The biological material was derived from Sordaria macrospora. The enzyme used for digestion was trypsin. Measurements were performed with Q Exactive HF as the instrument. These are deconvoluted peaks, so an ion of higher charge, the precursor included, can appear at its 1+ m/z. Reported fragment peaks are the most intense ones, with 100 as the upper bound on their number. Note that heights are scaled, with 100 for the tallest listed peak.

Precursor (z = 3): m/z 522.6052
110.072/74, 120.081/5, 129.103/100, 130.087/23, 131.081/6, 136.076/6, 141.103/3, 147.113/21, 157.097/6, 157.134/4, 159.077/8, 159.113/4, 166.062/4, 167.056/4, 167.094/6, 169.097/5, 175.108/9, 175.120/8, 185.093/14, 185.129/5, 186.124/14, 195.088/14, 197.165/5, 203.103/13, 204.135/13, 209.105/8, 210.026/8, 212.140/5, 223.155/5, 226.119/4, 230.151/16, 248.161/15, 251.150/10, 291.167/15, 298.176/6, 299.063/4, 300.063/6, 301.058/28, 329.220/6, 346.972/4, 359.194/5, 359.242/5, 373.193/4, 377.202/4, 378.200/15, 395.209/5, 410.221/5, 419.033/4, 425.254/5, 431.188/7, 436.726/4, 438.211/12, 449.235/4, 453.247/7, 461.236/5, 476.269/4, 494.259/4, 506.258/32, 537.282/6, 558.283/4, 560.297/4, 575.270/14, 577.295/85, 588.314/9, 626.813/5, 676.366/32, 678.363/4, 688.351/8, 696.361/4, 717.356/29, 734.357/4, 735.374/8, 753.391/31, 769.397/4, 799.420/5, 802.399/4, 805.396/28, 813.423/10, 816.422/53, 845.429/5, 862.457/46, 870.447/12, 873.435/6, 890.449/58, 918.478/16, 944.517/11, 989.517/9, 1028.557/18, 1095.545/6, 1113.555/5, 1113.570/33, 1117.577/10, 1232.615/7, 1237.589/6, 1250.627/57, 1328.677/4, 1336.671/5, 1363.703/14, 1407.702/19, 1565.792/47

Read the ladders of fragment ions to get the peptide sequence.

The precursor ion (m/z 522.6052, charge 3+) has a neutral mass of 1564.794 Da.

y series (read from the C-terminus; start 19.018, water plus a proton):
y1 147.113: +128.095 = K
y2 204.135: +57.022 = G
y3 291.167: +87.032 = S
y4 378.200: +87.033 = S
y5 449.235: +71.035 = A
y6 506.258: +57.023 = G
y7 577.295: +71.037 = A
y8 676.366: +99.071 = V
y9 813.423: +137.057 = H
y10 870.447: +57.024 = G
y 1113.570: +243.123 = perhaps D + K, or R + S (order unknown)
y 1250.627: +137.057 = H
y 1363.703: +113.076 = L/I
Taking the last y ion from MH+ leaves 202.10 = perhaps T + T

In the b series, reading runs from the N-terminus and begins at a proton (1.007):
b2 203.103: +202.096 = perhaps A + M, or T + T (order unknown)
b4 453.247: +250.144 = perhaps H + L/I (order unknown)
b 753.391: +300.144 = a stretch that the mass alone does not identify
b 890.449: +137.058 = H
b 989.517: +99.068 = V
b 1117.577: +128.060 = perhaps Q, or A + G (order unknown)

The steps fix [202.096]LH[243.123]GHVAGASSGK, where a mass stands for residues that they leave open. Mass does not tell L from I, so L stands for either.

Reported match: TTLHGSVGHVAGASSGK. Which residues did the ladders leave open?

TT accounts for the 202.096 gap (calc. 202.095).
GSV accounts for the 243.123 gap (calc. 243.122).
Its calculated mass is 1564.796 Da, and the precursor gives 1564.794.

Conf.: 0.99
Fragment assignments: 110.072 = immonium H, 129.103 = y1-H2O, 130.087 = y1-NH3, 131.081 = int AS-CO, 147.113 = y1, 157.097 = int VG, 159.077 = int AS, 167.094 = int HG-CO, 175.108 = a2, 185.093 = b2-H2O, 186.124 = y2-H2O, 195.088 = int HG, 203.103 = b2, 204.135 = y2, 223.155 = int LH-CO, 251.150 = int LH, 291.167 = y3, 298.176 = b3-H2O, 377.202 = b8 2+, 378.200 = y4, 425.254 = a4, 436.726 = b9-H2O 2+, 449.235 = y5, 453.247 = b4, 506.258 = y6, 577.295 = y7, 676.366 = y8, 678.363 = b7-H2O, 735.374 = b8-H2O, 753.391 = b8, 813.423 = y9, 862.457 = a9, 870.447 = y10, 890.449 = b9, 989.517 = b10, 1113.570 = y13, 1117.577 = b12, 1232.615 = y14-H2O, 1250.627 = y14, 1363.703 = y15